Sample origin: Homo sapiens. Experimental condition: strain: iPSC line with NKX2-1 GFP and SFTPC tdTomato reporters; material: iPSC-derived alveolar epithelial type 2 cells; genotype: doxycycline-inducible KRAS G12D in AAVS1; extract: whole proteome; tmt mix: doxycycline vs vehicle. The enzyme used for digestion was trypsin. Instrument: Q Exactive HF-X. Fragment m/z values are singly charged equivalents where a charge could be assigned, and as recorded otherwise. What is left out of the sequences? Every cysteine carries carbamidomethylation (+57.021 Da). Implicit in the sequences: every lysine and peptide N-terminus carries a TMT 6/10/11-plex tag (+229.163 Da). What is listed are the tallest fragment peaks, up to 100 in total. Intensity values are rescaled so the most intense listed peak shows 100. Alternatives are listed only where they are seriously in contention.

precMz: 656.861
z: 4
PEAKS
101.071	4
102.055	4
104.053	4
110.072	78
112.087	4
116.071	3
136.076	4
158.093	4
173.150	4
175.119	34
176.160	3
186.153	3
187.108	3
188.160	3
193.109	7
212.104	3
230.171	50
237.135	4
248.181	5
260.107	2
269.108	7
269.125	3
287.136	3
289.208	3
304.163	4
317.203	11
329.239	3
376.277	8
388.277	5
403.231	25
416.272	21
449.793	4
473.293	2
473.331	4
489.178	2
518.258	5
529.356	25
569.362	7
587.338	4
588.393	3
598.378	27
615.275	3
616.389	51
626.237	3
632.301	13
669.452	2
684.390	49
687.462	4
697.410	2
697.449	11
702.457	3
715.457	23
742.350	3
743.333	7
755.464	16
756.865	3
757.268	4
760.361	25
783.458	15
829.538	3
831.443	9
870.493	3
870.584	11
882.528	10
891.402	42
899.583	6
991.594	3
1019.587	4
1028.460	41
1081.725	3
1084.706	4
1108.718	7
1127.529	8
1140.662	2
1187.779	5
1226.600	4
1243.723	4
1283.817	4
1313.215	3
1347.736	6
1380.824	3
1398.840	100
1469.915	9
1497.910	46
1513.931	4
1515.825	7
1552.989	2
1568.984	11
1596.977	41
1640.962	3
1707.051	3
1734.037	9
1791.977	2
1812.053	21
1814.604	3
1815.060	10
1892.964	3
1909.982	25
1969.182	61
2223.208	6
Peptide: SVLSVPNKDVVHMQNDVER 99%
Mods: only the fixed ones
Theoretical neutral mass: 2623.4158 Da
Bond coverage: 16 of 18
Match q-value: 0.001
Protein: Lysine-specific demethylase PHF2 (PHF2, O75151)
Protein positions: 570-588
Neutral mass: 2623.415 Da
Stretches of unproven order: P6-K8
Marked peaks: y1 +R 175.119, y2 +E 304.163, y3 +V 403.231, y4 +D 518.258, y5 +N 632.301, y6 +Q 760.361, y7 +M 891.402, y8 +H 1028.460, y9 +V 1127.529, y10 +V 1226.600, y14 1909.982, b1 +S 317.203, b2 +V 416.272, b3 +L 529.356, b4 +S 616.389, b5 +V 715.457, b8 +PNK 1283.817, b9 +D 1398.840, b10 +V 1497.910, b11 +V 1596.977, b12 +H 1734.037, y1-NH3 158.093, y2-NH3 287.136, y5-NH3 615.275, y6-H2O 742.350, y6-NH3 743.333, y14-NH3 1892.964, b4-H2O 598.378, b5-H2O 697.449, b9-H2O 1380.824, a1 289.208, a2 388.277, a4 588.393, a5 687.462, a10 1469.915, a11 1568.984, internal-SV 187.108, internal-PN 212.104, internal-VH 237.135, internal-MQ 260.107, internal-HM 269.108, internal-KD 473.293, internal-MQND 489.178, internal-PNK 569.362, internal-NKD 587.338, internal-PNKD 684.390, internal-PNKDV 783.458, internal-PNKDVV 882.528, Q immonium 101.071, E immonium 102.055, M immonium 104.053, H immonium 110.072, R-NH3 immonium 112.087, intact tag 230.171